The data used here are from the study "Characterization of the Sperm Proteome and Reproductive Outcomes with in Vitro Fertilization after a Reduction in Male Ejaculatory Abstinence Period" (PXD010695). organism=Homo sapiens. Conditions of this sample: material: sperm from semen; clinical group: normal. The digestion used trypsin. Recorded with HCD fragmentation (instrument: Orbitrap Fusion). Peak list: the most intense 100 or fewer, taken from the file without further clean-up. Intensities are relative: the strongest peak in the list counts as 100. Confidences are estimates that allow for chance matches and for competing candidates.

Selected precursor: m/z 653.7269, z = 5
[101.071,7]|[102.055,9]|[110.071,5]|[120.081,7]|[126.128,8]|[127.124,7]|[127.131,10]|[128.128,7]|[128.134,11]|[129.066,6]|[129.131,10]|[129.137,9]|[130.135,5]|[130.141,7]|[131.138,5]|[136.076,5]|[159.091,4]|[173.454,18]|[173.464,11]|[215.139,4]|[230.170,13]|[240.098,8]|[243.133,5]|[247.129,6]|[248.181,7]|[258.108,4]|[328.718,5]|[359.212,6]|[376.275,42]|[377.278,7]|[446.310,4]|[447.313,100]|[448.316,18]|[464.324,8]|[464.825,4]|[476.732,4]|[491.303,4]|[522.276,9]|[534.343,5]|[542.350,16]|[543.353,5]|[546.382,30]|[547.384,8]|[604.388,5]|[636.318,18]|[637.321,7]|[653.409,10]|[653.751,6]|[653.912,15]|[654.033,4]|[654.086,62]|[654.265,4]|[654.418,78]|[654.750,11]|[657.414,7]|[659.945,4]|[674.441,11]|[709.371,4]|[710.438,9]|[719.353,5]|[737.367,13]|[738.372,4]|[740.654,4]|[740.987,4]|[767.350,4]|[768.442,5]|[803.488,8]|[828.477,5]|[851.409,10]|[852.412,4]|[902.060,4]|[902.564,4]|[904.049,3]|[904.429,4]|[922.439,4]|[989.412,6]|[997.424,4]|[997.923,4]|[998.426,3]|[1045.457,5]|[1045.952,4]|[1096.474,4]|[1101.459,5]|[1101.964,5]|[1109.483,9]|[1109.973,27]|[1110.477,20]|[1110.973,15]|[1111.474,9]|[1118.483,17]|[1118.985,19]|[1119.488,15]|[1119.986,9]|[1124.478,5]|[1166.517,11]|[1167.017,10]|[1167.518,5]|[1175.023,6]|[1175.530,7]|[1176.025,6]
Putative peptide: [TMT6plex]-EYNTNTC[Carbamidomethyl]DQNLNHC[Carbamidomethyl]LELIEQVAK[TMT6plex]
Certainty: 0.99
Calculated monoisotopic mass: 3263.5957 Da
Matched intensity: 63%
Cleavages seen: 13 of 22
Observed mass: 3263.598 Da
Peak annotations:
m/z 376.275: y1
m/z 447.313: y2
m/z 546.382: y3
m/z 674.441: y4
m/z 803.488: y5
m/z 359.212: b1
m/z 522.276: b2
m/z 636.318: b3
m/z 737.367: b4
m/z 851.409: b5
m/z 997.424: b14(2+)
m/z 1118.483: b16(2+)
m/z 1175.023: b17(2+)
m/z 657.414: y4-NH3
m/z 719.353: b4-H2O
m/z 1045.457: b15-NH3(2+)
m/z 1109.483: b16-H2O(2+)
m/z 1109.973: b16-NH3(2+)
m/z 1166.517: b17-NH3(2+)
m/z 709.371: a4
m/z 215.139: int. LE-CO
m/z 240.098: int. EQ-H2O
m/z 243.133: int. LE
m/z 258.108: int. EQ
m/z 101.071: imm Q
m/z 102.055: imm E
m/z 110.071: imm H
m/z 136.076: imm Y
m/z 230.170: tag ion
m/z 126.128: reporter ion
m/z 127.124: reporter ion
m/z 127.131: reporter ion
m/z 128.128: reporter ion
m/z 128.134: reporter ion
m/z 129.131: reporter ion
m/z 129.137: reporter ion
m/z 130.135: reporter ion
m/z 130.141: reporter ion
m/z 131.138: reporter ion
m/z 377.278: y1 M+1
m/z 448.316: y2 M+1
m/z 547.384: y3 M+1
m/z 637.321: b3 M+1
m/z 738.372: b4 M+1
m/z 852.412: b5 M+1
m/z 997.923: b14(2+) M+1
m/z 998.426: b14(2+) M+2
m/z 1045.952: b15-NH3(2+) M+1
m/z 1110.477: b16-NH3(2+) M+1
m/z 1110.973: b16-NH3(2+) M+2
m/z 1111.474: b16-NH3(2+) M+3
m/z 1118.985: b16(2+) M+1
m/z 1119.488: b16(2+) M+2
m/z 1119.986: b16(2+) M+3
m/z 1167.017: b17-NH3(2+) M+1
m/z 1167.518: b17-NH3(2+) M+2
m/z 1175.530: b17(2+) M+1
m/z 1176.025: b17(2+) M+2